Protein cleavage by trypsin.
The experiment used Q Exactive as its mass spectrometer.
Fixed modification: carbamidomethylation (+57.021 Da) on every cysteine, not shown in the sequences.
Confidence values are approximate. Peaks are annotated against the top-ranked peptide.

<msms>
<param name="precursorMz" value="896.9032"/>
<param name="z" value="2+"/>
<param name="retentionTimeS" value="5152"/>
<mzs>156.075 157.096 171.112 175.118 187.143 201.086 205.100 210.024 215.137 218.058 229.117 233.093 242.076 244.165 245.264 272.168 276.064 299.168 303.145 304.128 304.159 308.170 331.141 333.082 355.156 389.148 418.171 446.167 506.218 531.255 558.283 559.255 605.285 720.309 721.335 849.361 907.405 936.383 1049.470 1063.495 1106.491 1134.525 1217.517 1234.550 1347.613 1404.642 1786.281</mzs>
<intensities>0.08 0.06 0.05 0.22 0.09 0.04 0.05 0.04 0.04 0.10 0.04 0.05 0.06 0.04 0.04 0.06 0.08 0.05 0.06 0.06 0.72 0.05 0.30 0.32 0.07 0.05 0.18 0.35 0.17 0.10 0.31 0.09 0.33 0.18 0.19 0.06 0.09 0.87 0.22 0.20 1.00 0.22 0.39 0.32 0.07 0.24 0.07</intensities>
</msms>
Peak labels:
- y10, 1106.491
- y8, 936.383
- y2, 304.159
- y11-NH3, 1217.517
- b4, 446.167
- y5, 605.285
- y11, 1234.550
- int DCG, 333.082
- int CGL, 331.141
- y13, 1404.642
- y9, 1049.470
- y1, 175.118
- y6, 720.309
- a4, 418.171
- y4, 506.218
- int CG, 218.058
- a5, 531.255
- b5, 559.255
- int DC, 276.064
- y12, 1347.613
- y7, 849.361
- int GLQ, 299.168
- b3, 389.148
- int GL, 171.112
- b2, 229.117
Possible identities:
#1 IDCGLQGISEDVSDER (near certain, 99%)
Modified residues: only the fixed ones; Elemental formula: C71H117N21O31S; Intensity explained: 77%; Backbone bonds with an ion: 13 of 15; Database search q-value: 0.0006; Precursor neutral mass: 1791.792 Da; Order not shown by the fragments: I1-D2, S13-D14